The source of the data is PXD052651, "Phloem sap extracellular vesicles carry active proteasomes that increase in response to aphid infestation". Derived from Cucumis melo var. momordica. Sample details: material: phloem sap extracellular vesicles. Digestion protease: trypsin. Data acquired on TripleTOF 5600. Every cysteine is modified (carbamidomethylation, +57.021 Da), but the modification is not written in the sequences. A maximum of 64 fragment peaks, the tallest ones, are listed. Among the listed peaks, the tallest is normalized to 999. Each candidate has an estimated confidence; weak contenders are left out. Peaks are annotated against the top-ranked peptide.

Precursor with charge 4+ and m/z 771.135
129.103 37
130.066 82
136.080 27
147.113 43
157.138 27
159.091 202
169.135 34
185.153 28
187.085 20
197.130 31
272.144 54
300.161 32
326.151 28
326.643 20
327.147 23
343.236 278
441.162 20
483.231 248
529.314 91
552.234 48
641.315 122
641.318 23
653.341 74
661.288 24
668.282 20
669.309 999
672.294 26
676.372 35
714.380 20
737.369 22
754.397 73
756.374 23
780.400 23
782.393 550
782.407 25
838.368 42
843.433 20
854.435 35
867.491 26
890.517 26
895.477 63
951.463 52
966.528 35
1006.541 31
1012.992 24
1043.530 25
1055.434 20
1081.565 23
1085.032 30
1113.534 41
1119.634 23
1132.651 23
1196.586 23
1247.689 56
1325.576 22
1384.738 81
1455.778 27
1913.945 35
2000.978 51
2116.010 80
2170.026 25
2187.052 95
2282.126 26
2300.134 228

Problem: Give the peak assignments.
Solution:
  147.113 y1
  343.236 y3
  529.314 y4
  890.517 y7
  1132.651 y9
  1247.689 y10
  1384.738 y11
  1455.778 y12
  1913.945 y16
  2000.978 y17
  2116.010 y18
  2187.052 y19
  2300.134 y20
  483.231 b4
  669.309 b5
  782.393 b6
  895.477 b7
  966.528 b8
  129.103 y1-H2O
  2170.026 y19-NH3
  1085.032 y19-H2O++
  2282.126 y20-H2O
  326.151 b5-H2O++
  326.643 b5-NH3++
  641.315 a5
  754.397 a6
  169.135 int(PV-CO)
  197.130 int(PV)
  159.091 imm. W

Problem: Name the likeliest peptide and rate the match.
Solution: RDPNWILADSNDQTAHDKNTLFWPVK, confident, 99%

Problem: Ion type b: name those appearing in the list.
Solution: b4, b5, b6, b7 and b8.

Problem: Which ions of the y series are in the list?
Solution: y1, y3, y4, y7, y9, y10, y11, y12, y16, y17, y18, y19 and y20.

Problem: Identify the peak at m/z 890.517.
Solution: Peak at m/z 890.517, assigned y7: the last 7 residues (TLFWPVK), charge 1+.

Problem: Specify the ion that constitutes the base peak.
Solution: mz=669.309; ion=b5; description=the first 5 residues (RDPNW), charge 1+